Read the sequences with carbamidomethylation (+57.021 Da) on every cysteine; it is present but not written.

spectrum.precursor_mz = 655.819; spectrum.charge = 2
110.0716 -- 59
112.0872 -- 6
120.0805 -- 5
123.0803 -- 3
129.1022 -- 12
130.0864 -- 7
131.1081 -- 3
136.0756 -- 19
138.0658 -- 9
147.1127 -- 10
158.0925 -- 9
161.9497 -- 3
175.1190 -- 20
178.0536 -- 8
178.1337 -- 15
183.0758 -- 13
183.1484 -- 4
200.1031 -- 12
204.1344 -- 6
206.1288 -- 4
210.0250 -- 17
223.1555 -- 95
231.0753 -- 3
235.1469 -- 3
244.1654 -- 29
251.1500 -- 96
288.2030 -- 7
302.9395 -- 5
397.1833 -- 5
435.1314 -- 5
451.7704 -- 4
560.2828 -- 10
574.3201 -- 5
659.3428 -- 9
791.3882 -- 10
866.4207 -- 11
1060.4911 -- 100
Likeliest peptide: HLPGDSSEAEIR
Conf.: strong, 90%
Formula: C54H87N17O21; Matched intensity: 63%; Cleavages seen: 4 of 11; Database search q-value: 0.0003; From protein: Bifunctional protein FolD (folD, Q31Q60); Protein positions: 69-80; Organism: Synechococcus elongatus; Order not shown by the fragments: H1-L2, P3-D5, S6-E10
Peak labels:
- y1, 175.1190
- y2, 288.2030
- y7, 791.3882
- y10, 1060.4911
- b2, 251.1500
- y1-NH3, 158.0925
- a2, 223.1555
- imm. H, 110.0716
- imm. R-NH3, 112.0872

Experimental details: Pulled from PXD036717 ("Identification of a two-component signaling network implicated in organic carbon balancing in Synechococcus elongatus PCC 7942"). Sample: Synechococcus elongatus PCC 7942 = FACHB-805. Conditions of this sample: strain: PCC 7942; material: cells; genotype: sucrose export strain (CscB-SPS); extract: streptavidin-enriched biotinylated proteins; comparison: RpaA-APEX2 bait versus parent strain without fusion. Protease used: trypsin. Analysis was carried out on Q Exactive. Fragment m/z values are singly charged equivalents where a charge could be assigned, and as recorded otherwise.